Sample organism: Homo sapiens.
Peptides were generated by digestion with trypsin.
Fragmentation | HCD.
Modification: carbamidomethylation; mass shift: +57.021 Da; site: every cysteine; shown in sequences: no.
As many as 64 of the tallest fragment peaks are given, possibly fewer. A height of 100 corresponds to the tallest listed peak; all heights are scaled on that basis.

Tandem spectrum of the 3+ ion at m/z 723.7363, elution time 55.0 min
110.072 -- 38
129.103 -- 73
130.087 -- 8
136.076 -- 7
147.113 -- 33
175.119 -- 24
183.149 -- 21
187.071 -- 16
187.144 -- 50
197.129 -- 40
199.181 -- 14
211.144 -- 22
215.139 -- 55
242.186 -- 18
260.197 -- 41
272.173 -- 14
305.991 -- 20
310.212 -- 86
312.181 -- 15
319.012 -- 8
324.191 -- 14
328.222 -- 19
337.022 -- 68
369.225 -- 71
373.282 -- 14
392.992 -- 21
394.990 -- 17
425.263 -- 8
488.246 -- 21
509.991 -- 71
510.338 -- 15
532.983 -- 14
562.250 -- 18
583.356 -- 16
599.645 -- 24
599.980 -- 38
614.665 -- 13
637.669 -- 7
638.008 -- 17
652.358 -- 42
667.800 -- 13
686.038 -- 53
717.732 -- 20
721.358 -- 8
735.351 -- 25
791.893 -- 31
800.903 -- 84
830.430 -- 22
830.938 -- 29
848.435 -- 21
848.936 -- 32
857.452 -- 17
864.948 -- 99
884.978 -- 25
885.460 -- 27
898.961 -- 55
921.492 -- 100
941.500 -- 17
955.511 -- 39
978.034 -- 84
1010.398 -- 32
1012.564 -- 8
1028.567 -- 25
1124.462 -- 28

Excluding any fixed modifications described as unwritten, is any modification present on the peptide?
No, there is none to report.

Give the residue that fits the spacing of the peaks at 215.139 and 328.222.
The interval measures 113.083 and matches leucine or isoleucine (L/I), residue mass 113.084.

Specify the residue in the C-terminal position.
Lysine [K].

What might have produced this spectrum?
1) ITLLKYFRNYMSEHLLK 0.99

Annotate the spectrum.
147.11 y1
260.20 y2
373.28 y3
187.14 y3++
510.34 y4
857.45 y7
800.90 y12++
864.95 y13++
921.49 y14++
614.67 y14+++
978.03 y15++
652.36 y15+++
1028.57 y16++
686.04 y16+++
215.14 b2
328.22 b3
830.43 b13++
898.96 b14++
955.51 b15++
129.10 y1-H2O
130.09 y1-NH3
242.19 y2-H2O
791.89 y12-H2O++
197.13 b2-H2O
310.21 b3-H2O
717.73 p-H2O+++
110.07 imm(H)
136.08 imm(Y)
830.94 b13++ 13C